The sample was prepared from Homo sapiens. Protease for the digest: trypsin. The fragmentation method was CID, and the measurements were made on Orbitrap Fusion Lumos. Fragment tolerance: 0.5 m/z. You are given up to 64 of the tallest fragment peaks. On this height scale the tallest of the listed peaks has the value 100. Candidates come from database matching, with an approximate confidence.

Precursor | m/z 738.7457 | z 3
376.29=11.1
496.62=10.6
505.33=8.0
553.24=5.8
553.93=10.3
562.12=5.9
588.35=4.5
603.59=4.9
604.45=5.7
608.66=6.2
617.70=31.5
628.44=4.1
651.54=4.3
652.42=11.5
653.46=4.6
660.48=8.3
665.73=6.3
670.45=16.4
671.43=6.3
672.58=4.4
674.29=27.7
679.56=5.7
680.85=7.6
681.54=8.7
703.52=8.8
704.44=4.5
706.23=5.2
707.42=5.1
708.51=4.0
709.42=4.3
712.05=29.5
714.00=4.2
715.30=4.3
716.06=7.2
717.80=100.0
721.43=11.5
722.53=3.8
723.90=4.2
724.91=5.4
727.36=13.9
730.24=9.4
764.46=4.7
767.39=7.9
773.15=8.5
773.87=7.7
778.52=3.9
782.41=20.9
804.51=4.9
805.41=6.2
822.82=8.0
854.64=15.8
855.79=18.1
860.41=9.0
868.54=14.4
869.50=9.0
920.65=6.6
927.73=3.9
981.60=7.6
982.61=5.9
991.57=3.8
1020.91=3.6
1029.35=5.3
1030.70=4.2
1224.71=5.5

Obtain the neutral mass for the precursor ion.
M = (m/z − 1.00728) × 3 = 2213.215 Da.

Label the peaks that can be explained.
[(376.29, "y1"), (496.62, "b7++"), (505.33, "y2"), (617.70, "b9++"), (652.42, "y3"), (653.46, "y3 isotope"), (670.45, "b4"), (671.43, "b4 isotope"), (674.29, "b10++"), (680.85, "y9++"), (767.39, "y4"), (773.15, "y11++ or b12-H2O++"), (782.41, "b12++"), (854.64, "b6"), (855.79, "b13++"), (868.54, "y5"), (869.50, "y5 isotope"), (981.60, "y6"), (982.61, "y6 isotope"), (991.57, "b7")]

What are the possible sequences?
[TMT6plex]-LLVDAIHNQLTDM[Oxidation]EK[TMT6plex], probability 0.99

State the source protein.
Ufm1-specific protease 2 (UFSP2, Q9NUQ7), residues 168 to 182.

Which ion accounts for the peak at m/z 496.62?
The peak at m/z 496.62 is the ion b7++, which here means the first 7 residues (LLVDAIH), charge 2+.

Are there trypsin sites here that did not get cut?
Missed sites: 0.